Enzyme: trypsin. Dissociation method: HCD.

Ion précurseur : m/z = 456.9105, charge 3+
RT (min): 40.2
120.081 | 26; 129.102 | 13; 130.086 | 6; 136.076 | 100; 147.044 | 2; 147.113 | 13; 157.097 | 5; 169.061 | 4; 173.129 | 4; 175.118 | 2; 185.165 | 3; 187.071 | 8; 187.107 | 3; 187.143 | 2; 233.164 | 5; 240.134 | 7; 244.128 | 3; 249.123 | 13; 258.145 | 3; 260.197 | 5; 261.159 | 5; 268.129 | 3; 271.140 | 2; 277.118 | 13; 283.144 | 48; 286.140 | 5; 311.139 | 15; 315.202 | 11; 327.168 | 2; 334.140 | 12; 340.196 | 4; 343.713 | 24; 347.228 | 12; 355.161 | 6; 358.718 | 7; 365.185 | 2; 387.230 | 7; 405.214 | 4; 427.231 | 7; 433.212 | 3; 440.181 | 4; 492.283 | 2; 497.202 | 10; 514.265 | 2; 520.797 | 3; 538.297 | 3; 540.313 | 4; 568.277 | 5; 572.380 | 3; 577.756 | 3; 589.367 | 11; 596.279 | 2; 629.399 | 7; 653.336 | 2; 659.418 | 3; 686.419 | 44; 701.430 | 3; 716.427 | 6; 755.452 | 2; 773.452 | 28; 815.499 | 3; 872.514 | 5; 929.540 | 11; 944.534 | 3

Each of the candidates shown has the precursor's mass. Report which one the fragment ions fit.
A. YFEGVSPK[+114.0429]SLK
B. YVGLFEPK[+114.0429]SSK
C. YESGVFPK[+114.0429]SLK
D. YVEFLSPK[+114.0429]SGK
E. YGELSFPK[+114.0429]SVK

A fits best. Matched b and y ions by option: 13 for A, 2 for B, 6 for C, 1 for D and 1 for E.

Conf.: 99%
Interpreted peaks:
136.076	immonium Y
283.144	a2
686.419	y5
773.452	y6
120.081	immonium F
343.713	y5++
311.139	b2
147.113	y1
249.123	int FE-CO
129.102	y1-H2O
277.118	int FE
347.228	y3
334.140	int FEG
589.367	y4
929.540	y8
497.202	b4
187.071	int EG
387.230	y6++
427.231	int SPK[+114.0429]
130.086	y1-NH3
872.514	y7
286.140	int EGV
157.097	int GV
260.197	y2
340.196	int PK[+114.0429]
440.181	b3
540.313	int PK[+114.0429]SL
169.061	int EG-H2O
244.128	int GVS
268.129	int EGV-H2O
187.107	int VS
433.212	int FEGV
514.265	int SPK[+114.0429]S